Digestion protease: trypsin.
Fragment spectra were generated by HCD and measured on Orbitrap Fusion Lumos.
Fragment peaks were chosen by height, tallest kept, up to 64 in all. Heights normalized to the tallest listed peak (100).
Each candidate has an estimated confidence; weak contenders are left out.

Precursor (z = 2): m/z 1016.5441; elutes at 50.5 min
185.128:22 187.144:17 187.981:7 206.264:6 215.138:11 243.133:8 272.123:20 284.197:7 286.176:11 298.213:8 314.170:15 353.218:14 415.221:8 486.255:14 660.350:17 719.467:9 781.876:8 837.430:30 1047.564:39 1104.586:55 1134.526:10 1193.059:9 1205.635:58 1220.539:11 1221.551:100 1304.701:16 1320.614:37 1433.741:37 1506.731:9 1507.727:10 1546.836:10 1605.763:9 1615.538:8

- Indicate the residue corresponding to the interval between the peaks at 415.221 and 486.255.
  A difference of 71.034 is observed; it matches alanine (A), residue mass 71.037.

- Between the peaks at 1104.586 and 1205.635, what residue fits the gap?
  The distance between the peaks is 101.049, which fits the residue mass of threonine (T), 101.048.

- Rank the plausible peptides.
  TIAEAIEVTGPIPLASYMR
Reliability: firm, 99%
Could also be: none

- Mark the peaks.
  187.144: a2+ | 215.138: b2+ | 243.133: internal IE | 272.123: internal AEA | 286.176: b3+ | 314.170: internal IAE | 415.221: b4+ | 486.255: b5+ | 837.430: y7+ | 1047.564: y9+ | 1104.586: y10+ | 1205.635: y11+ | 1304.701: y12+ | 1433.741: y13+ | 1546.836: y14+
Probably co-isolated: LALVESVVPEGYDAWVER, 2+, precursor 1016.52. Ions: 185.128: b2+ | 298.213: b3+ | 660.350: y5+ | 1221.551: y10+ | 1320.614: y11+